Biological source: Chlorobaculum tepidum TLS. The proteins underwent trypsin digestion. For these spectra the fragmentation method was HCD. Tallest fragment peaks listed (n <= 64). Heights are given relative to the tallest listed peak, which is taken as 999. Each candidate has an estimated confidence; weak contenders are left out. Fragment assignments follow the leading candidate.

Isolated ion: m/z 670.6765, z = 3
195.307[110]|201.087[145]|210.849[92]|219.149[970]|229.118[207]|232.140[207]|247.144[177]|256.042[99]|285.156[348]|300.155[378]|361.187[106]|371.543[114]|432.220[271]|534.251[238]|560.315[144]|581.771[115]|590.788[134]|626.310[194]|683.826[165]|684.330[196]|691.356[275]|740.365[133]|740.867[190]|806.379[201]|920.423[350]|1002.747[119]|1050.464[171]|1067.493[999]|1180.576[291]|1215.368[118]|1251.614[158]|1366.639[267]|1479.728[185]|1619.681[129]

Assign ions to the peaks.
232.140	y2
432.220	y4
560.315	y5
691.356	y6
806.379	y7
920.423	y8
1067.493	y9
534.251	y9²⁺
1180.576	y10
590.788	y10²⁺
1251.614	y11
626.310	y11²⁺
1366.639	y12
683.826	y12²⁺
1479.728	y13
740.365	y13²⁺
247.144	b2
361.187	b3
1050.464	y9-NH3
219.149	a2
201.087	internal AE
229.118	internal LD
285.156	internal NGI
300.155	internal LDA
684.330	y12²⁺+i
740.867	y13²⁺+i

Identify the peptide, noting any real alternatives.
FVNGILDAIFNDMKAEGR 0.99

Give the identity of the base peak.
m/z 1067.493 is labelled y9, which refers to the last 9 residues (FNDMKAEGR), charge 1+.

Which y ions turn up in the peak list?
y2, y4, y5, y6, y7, y8, y9, y10, y11, y12 and y13.